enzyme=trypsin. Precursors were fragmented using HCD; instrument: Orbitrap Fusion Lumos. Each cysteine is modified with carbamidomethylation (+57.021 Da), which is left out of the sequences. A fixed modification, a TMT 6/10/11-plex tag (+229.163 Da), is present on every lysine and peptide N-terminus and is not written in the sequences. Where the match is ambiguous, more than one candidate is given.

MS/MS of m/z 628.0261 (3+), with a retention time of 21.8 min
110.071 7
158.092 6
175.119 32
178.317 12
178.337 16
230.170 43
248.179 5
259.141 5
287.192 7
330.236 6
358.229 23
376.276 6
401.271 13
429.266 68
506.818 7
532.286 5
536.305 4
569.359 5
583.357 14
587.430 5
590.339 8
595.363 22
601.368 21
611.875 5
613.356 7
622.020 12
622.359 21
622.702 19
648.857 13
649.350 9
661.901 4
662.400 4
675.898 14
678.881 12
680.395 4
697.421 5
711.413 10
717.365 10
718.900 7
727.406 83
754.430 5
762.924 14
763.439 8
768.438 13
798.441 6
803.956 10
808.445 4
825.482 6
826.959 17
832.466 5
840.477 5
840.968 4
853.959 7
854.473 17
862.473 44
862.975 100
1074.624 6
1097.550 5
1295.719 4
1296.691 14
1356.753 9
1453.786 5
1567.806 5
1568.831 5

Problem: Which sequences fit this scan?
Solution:
- GAAPPGQKGQANATR - 0.99

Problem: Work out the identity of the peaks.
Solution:
- 158.092: y1-NH3
- 175.119: y1
- 230.170: whole tag
- 259.141: y2-NH3
- 287.192: b1
- 330.236: a2
- 358.229: b2
- 401.271: a3
- 429.266: b3
- 532.286: y5
- 583.357: b8++
- 611.875: b9++
- 622.020: prec-H2O+++
- 622.359: prec-NH3+++
- 675.898: b10++
- 678.881: y11++
- 680.395: b6
- 697.421: int PGQKG
- 711.413: b11++
- 717.365: y7
- 718.900: y12-NH3++
- 727.406: y12++
- 762.924: y13++
- 768.438: b12++
- 798.441: y14++
- 803.956: b13++
- 808.445: b7
- 825.482: int PGQKGQ
- 854.473: b14++
- 1074.624: y8
- 1356.753: y11